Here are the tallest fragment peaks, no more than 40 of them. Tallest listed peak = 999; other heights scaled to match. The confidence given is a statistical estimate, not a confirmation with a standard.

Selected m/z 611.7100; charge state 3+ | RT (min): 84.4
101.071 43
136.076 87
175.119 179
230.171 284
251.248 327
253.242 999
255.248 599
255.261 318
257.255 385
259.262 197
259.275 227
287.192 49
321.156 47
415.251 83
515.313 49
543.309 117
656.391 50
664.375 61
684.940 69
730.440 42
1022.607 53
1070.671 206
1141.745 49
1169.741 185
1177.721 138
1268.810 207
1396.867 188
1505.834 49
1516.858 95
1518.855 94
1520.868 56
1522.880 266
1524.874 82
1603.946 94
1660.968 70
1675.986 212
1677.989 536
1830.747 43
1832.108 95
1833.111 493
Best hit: (tmt)-GQQIGK(tmt)VVQVYR 99%
Theoretical neutral mass: 1832.1038 Da | Share of listed intensity explained: 34% | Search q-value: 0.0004 | Protein's organism: Cyprinodon variegatus | Measured neutral mass: 1832.108 Da
Fragment matches:
mz,ion
175.119,y1 +R
664.375,y5
1177.721,y8 +GK(tmt)V
287.192,b1 +(tmt)-G
415.251,b2 +Q
543.309,b3 +Q
656.391,b4 +I
1070.671,b6 +GK(tmt)
1169.741,b7 +V
1268.810,b8 +V
1396.867,b9 +Q
321.156,y2-NH3
515.313,a3
1141.745,a7
1833.111,prec
101.071,imm(Q)
136.076,imm(Y)
230.171,intact tag

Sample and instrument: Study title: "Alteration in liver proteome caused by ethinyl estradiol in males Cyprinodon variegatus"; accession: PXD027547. Derived from Cyprinodon variegatus. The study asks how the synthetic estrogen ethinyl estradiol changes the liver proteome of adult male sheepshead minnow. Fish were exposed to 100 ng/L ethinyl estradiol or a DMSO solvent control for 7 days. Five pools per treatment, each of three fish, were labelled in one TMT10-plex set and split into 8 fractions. Sample details: run type: fraction series; material: liver; sex: male; TMT mix: 5 ethinyl estradiol 100 ng/L pools and 5 solvent control (DMSO) pools; time: 7 days exposure. For digestion, trypsin was used. Instrument for these spectra: LTQ Orbitrap Elite.